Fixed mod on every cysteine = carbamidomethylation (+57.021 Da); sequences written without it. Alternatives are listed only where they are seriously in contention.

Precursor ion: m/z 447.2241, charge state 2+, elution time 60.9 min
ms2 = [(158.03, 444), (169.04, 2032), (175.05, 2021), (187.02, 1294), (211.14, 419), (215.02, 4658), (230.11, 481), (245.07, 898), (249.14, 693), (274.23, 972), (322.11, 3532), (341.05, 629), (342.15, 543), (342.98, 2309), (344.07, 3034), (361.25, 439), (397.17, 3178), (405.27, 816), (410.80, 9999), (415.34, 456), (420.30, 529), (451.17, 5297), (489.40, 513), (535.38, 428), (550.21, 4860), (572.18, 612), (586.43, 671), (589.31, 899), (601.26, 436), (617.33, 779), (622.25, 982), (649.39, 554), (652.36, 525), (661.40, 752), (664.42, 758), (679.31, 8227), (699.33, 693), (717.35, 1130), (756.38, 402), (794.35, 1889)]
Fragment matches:
y1-NH3+: 158.03
y1+: 175.05
a2+: 187.02
b2+: 215.02
y2+: 322.11
b3+: 344.07
y3+: 451.17
y4+: 550.21
b5+: 572.18
y5-H2O+: 661.40
y5+: 679.31
y6+: 794.35
Rank 1: VDEVEFR (prob. 0.99)
Modifications: none
Precursor error: +5.1 ppm
Bond coverage: 6 of 6
Precursor neutral mass: 892.434 Da
Stretches of unproven order: none

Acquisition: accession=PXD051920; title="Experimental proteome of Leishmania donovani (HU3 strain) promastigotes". The analysed material came from Leishmania donovani. The sample: strain: HU3; material: promastigote cells; time: mid-logarithmic growth phase; medium: RPMI with 10% fetal bovine serum and hemin. Protease: trypsin. MS used: LTQ Orbitrap Velos. MS2 resolution: low (0.5 m/z tolerance).